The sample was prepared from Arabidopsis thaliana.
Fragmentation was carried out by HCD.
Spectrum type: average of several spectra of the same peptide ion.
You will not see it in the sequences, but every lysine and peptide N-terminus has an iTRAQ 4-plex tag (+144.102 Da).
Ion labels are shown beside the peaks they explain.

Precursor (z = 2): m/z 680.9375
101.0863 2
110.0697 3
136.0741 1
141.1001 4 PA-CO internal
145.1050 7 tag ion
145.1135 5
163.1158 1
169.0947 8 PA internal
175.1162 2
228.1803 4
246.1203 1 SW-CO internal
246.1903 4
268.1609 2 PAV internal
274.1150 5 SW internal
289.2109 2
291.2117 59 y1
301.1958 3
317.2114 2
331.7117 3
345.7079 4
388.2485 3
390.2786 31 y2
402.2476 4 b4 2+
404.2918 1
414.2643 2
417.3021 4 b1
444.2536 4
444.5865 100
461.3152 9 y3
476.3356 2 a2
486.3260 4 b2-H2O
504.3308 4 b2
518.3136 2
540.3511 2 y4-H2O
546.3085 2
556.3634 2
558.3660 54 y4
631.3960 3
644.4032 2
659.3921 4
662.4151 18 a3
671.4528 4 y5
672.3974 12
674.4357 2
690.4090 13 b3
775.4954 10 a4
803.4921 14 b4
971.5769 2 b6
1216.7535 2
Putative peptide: KSWIPAVK [firm, 99%]
Share of listed intensity explained: 59%; Residues whose order the peaks leave open: none